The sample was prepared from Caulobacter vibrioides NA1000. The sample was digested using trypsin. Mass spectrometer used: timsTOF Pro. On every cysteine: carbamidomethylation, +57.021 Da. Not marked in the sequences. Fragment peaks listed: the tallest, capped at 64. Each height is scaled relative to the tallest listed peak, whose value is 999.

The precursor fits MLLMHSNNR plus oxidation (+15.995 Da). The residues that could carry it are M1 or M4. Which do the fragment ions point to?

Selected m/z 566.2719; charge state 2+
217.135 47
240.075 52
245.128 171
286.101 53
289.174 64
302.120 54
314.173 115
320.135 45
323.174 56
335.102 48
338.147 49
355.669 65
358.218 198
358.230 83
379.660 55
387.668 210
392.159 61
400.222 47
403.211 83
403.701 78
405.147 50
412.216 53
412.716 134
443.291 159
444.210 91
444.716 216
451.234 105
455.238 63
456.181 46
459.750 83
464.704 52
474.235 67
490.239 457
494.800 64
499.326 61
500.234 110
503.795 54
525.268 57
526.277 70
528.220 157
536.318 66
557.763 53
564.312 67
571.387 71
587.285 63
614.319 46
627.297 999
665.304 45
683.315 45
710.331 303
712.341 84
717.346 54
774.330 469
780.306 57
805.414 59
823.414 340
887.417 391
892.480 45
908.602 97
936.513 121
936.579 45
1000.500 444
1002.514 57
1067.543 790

The peptide is MLLM(ox)HSNNR; the site is M4. The evidence from y6 at 774.330, y7 at 887.417 and y8 at 1000.500 fits M4 and not M1.

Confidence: secure
Annotated peaks: 403.21 [y3]; 490.24 [y4]; 627.30 [y5]; 774.33 [y6]; 387.67 [y6^2]; 887.42 [y7]; 444.21 [y7^2]; 1000.50 [y8]; 245.13 [b2]; 358.22 [b3]; 710.33 [y6-64]; 355.67 [y6-64^2]; 823.41 [y7-64]; 412.22 [y7-64^2]; 217.14 [a2]; 557.76 [precursor-17^2]